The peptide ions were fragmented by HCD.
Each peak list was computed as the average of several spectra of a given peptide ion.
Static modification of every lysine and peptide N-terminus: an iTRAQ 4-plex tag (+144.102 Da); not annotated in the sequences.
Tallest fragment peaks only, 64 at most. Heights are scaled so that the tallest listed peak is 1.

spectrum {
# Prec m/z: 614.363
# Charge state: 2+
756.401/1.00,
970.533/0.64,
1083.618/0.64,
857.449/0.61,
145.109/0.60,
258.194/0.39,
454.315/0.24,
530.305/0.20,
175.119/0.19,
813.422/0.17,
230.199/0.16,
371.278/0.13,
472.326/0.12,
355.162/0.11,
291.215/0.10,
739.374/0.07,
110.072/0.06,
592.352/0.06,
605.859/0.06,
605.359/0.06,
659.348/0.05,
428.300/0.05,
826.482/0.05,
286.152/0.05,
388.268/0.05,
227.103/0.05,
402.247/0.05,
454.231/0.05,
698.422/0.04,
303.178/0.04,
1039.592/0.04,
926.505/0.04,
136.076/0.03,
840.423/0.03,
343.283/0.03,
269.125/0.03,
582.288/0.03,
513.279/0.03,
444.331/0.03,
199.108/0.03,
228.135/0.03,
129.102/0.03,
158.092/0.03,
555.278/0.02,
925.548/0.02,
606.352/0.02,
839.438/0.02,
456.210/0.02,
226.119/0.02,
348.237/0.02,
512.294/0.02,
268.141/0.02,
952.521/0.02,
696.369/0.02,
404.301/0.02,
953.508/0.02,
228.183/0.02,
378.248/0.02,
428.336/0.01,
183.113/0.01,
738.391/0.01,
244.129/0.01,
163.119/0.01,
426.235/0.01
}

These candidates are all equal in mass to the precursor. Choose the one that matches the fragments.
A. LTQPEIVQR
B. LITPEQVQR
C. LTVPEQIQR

Final answer: B, LITPEQVQR.

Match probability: 99%
Annotation:
145.109,intact tag
158.092,y1-NH3+
175.119,y1+
199.108,int(TP)
227.103,int(PE)
228.135,int(QV)
230.199,a1+
258.194,b1+
286.152,y2-NH3+
303.178,y2+
343.283,a2+
355.162,int(PEQ)
371.278,b2+
402.247,y3+
444.331,a3+
454.231,int(PEQV)
454.315,b3-H2O+
456.210,int(TPEQ)
472.326,b3+
512.294,y4-H2O+
513.279,y4-NH3+
530.305,y4+
582.288,int(PEQVQ)
605.359,prec-H2O++
605.859,prec-H2O++ iso1
606.352,prec-H2O++ iso2
659.348,y5+
698.422,b5+
738.391,y6-H2O+
739.374,y6-NH3+
756.401,y6+
826.482,b6+
839.438,y7-H2O+
840.423,y7-NH3+
857.449,y7+
925.548,b7+
952.521,y8-H2O+
953.508,y8-NH3+
970.533,y8+